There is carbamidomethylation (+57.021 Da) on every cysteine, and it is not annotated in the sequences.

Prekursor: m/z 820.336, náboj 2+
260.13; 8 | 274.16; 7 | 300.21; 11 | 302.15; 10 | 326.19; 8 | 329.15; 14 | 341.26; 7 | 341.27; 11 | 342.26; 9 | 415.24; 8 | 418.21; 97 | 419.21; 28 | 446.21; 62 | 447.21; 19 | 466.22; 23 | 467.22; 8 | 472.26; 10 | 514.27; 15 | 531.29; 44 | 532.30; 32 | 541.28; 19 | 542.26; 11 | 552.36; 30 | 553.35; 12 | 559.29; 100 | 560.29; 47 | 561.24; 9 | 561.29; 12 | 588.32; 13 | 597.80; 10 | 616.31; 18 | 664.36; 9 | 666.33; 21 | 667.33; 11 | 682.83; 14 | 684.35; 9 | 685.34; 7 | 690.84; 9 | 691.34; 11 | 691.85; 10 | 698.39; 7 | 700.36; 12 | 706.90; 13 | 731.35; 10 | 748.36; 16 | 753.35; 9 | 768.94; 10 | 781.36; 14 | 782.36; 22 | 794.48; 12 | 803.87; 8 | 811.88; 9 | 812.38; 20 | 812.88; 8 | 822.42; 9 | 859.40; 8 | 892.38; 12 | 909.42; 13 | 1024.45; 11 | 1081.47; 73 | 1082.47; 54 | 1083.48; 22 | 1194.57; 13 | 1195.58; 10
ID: GSDWLGDQDSIHYM[Oxidation], 99%
Mods: oxidation on M14
Intensity explained: 63%
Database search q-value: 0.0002
Protein match: Succinate dehydrogenase [ubiquinone] flavoprotein subunit, mitochondrial (SDH1, Q00711)
Taxon: Saccharomyces cerevisiae
Termini: one end was not made by the enzyme
Peak assignments:
260.13  b3+
329.15  y2+
418.21  a4+
446.21  b4+
447.21  b4+ isotope
466.22  y3+
467.22  y3+ isotope
531.29  a5+
541.28  b5-H2O+
559.29  b5+
560.29  b5+ isotope
588.32  a6+
597.80  y10++
616.31  b6+
666.33  y5+
667.33  y5+ isotope
690.84  y11++
731.35  b7+
748.36  y12++
781.36  y6+
859.40  b8+
892.38  y7-NH3+
909.42  y7+
1024.45  y8+
1081.47  y9+
1082.47  y9+ isotope
1194.57  y10+
1195.58  y10+ isotope

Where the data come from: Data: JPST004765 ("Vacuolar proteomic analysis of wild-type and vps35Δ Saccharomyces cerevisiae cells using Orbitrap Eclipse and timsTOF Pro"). Derived from Saccharomyces cerevisiae. Peptides were produced with trypsin as the protease. Fragment tolerance: 0.5 m/z.